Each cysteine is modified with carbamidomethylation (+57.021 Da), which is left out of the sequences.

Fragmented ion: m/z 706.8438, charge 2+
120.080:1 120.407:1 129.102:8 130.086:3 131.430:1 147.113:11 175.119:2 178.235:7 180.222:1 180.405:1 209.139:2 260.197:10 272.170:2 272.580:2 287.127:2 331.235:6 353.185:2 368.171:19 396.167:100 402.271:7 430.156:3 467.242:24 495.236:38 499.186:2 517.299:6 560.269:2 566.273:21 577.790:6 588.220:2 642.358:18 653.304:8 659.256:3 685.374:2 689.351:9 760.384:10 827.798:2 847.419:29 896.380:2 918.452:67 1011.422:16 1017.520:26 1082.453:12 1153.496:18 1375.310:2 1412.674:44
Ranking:
- (-17.03)-QFHVASAGDDAALK (firm)
PTMs: cyclisation to pyroglutamate on the N-terminus; Formula: C62H93N17O21; Explained intensity: 89%; Backbone bonds with an ion: 11 of 13; Observed mass: 1411.673 Da
Labelled peaks:
b3	396.167
y10	918.452
parent	1412.674
b4	495.236
y9	847.419
y11	1017.520
a4	467.242
b5	566.273
a3	368.171
b12	1153.496
b10	1011.422
b11	1082.453
y1	147.113
y8	760.384
y2	260.197
y7	689.351
b6	653.304
y1-H2O	129.102
y4	402.271
y3	331.235
y5	517.299
y12(2+)	577.790
y1-NH3	130.086
immonium F	120.080

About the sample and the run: Species in the dataset: Spodoptera frugiperda and Trichoplusia ni. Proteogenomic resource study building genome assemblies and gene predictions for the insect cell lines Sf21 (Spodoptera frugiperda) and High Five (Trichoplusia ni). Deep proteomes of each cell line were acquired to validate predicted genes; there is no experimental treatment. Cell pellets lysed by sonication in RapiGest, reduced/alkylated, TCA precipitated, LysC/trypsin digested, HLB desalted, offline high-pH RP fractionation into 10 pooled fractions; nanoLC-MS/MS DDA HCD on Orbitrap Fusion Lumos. Experimental condition: strain: High Five; material: cells; extract: tryptic peptides, high pH reversed-phase prefractionated; method: MaxQuant Andromeda peak list, HCD FTMS. Protein digestion was performed with trypsin. Fragment peaks have been charge-reduced to 1+ wherever their charge could be determined.